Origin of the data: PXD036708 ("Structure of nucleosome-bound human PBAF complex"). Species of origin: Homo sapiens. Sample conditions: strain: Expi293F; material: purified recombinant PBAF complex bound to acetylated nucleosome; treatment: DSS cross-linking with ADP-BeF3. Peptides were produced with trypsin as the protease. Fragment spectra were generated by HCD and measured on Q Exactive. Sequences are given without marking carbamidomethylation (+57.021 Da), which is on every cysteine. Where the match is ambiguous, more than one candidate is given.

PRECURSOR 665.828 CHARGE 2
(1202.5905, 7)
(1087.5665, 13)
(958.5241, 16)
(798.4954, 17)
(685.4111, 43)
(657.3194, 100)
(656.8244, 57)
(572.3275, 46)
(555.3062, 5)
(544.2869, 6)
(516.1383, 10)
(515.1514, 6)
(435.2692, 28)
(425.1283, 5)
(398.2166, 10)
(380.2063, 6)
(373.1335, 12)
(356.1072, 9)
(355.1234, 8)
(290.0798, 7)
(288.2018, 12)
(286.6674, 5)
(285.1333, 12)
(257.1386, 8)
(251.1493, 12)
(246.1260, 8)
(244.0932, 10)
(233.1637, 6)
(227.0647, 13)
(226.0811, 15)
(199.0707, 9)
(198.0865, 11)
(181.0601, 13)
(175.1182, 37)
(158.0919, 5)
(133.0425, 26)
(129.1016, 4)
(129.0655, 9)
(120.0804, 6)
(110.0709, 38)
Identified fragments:
m/z 175.1182: y1
m/z 288.2018: y2
m/z 435.2692: y3
m/z 572.3275: y4
m/z 685.4111: y5
m/z 798.4954: y6
m/z 958.5241: y7
m/z 1087.5665: y8
m/z 544.2869: y8++
m/z 1202.5905: y9
m/z 244.0932: b2
m/z 373.1335: b3
m/z 158.0919: y1-NH3
m/z 555.3062: y4-NH3
m/z 226.0811: b2-H2O
m/z 227.0647: b2-NH3
m/z 355.1234: b3-H2O
m/z 356.1072: b3-NH3
m/z 515.1514: b4-H2O
m/z 516.1383: b4-NH3
m/z 656.8244: prec-H2O++
m/z 657.3194: prec-NH3++
m/z 251.1493: internal LH
m/z 257.1386: internal HF-CO
m/z 285.1333: internal HF
m/z 290.0798: internal EC
m/z 398.2166: internal LHF
m/z 110.0709: Imm-H
m/z 120.0804: Imm-F
m/z 133.0425: Imm-C(cam)
Best candidate: QDECILHFLR
How sure: 99%
Mods: only the fixed ones; Formula: C58H91N17O17S; Theoretical neutral mass: 1329.6500 Da; Matched intensity: 89%; Backbone bonds with an ion: 9 of 9; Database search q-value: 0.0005; Peptide ends: one end was not made by the enzyme